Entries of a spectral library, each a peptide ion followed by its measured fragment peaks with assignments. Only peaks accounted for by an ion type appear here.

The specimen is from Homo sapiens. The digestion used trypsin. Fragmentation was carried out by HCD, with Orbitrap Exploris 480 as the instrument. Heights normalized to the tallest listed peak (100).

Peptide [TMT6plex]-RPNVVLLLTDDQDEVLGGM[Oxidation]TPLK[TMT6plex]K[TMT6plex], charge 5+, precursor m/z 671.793
217.08 22 int. TD
230.17 54 whole tag
244.09 20 int. DQ
376.28 71 y(1)
454.80 44 b(6) 2+
472.34 68 y(4) 2+
511.34 78 b(7) 2+
511.84 92 b(7) 2+ M+1
522.86 23 y(5) 2+
567.88 100 b(8) 2+
621.40 91 y(8)-CH4SO 2+
653.40 75 y(8) 2+
675.92 48 b(10) 2+
677.95 57 y(9)-CH4SO 2+
709.95 49 y(9) 2+
733.44 36 b(11) 2+
733.94 52 b(11) 2+ M+1
854.99 40 b(13) 2+
855.48 67 b(13) 2+ M+1
919.51 33 b(14) 2+
Certainty: 99%

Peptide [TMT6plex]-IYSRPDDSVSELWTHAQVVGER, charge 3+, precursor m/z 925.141
110.07 79 immonium H
112.09 8 immonium R-NH3
136.08 7 immonium Y
159.09 50 immonium W
175.12 53 y(1)
209.10 12 int. HA
230.17 54 whole tag
239.11 10 int. TH
310.15 7 int. THA
315.26 12 a(1)
328.11 7 int. PDD
343.25 20 b(1)
344.16 6 y(3)-NH3
361.18 19 y(3)
375.23 13 b(4) 2+
436.23 6 int. HAQV
443.22 7 y(4)-NH3
448.24 26 y(8) 2+
460.25 23 y(4)
481.27 68 b(6) 2+
498.77 13 y(9) 2+
506.32 10 b(2)
538.78 83 b(7) 2+
559.32 20 y(5)
582.30 15 b(8) 2+
591.80 7 y(10) 2+
593.35 8 b(3)
631.83 11 b(9) 2+
666.34 6 b(10)-H2O 2+
670.35 8 y(6)-NH3
675.35 14 b(10) 2+
687.38 47 y(6)
730.87 15 b(11)-H2O 2+
732.43 24 b(4)-NH3
739.87 89 b(11) 2+
749.46 8 b(4)
758.42 100 y(7)
796.41 59 b(12) 2+
878.44 8 y(8)-NH3
889.45 23 b(13) 2+
895.47 79 y(8)
919.47 38 p-NH3 3+
930.97 19 b(14)-H2O 2+
939.98 28 b(14) 2+
961.53 15 b(6)
978.50 8 y(9)-H2O
996.52 84 y(9)
1008.50 15 b(15) 2+
1044.03 9 b(16) 2+
1059.53 8 b(7)-NH3
1076.56 23 b(7)
1146.56 8 b(8)-NH3
1182.60 57 y(10)
1216.09 11 y(21) 2+
1216.59 18 y(21) 2+ M+1
1295.69 23 y(11)
1424.73 8 y(12)
1450.74 10 a(11)
1461.71 6 b(11)-NH3
1478.74 26 b(11)
1511.76 16 y(13)
1563.82 9 a(12)
1591.82 17 b(12)
1697.87 30 y(15)
1812.89 16 y(16)
Certainty: 99%

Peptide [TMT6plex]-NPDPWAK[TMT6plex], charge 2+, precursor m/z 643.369
159.09 2 immonium W
230.17 100 whole tag
316.22 21 a(1)
344.21 59 b(1)
355.18 3 int. PWA
376.28 33 y(1)
441.27 4 b(2)
447.31 27 y(2)
539.27 3 b(3)-NH3
556.29 54 b(3)
633.39 5 y(3)
730.44 37 y(4)
942.53 5 y(6)
Certainty: 99%

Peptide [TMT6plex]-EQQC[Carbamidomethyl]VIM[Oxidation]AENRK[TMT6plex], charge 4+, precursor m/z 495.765
133.04 50 immonium C(cam)
230.17 89 whole tag
323.71 23 y(3) 2+
331.22 24 a(1)
359.21 32 b(1)
376.28 61 y(1)
423.75 23 y(5) 2+
487.27 69 b(2)
488.26 12 y(6)-H2O 2+
521.82 100 y(7)-CH4SO 2+
553.81 53 y(7) 2+
587.33 12 a(3)
615.33 47 b(3)
775.36 17 b(4)
Certainty: 99%

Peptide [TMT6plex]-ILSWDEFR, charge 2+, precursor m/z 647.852
112.09 5 immonium R-NH3
120.08 100 immonium F
158.09 11 y(1)-NH3
159.09 6 immonium W
175.12 32 y(1)
230.17 71 whole tag
305.16 10 y(2)-NH3
315.26 16 a(1)
322.19 36 y(2)
343.26 20 b(1)
451.23 17 y(3)
456.34 17 b(2)
543.37 18 b(3)
729.44 7 b(4)
752.33 7 y(5)
839.36 7 y(6)
844.48 30 b(5)
952.46 12 y(7)
973.53 13 b(6)
Certainty: 99%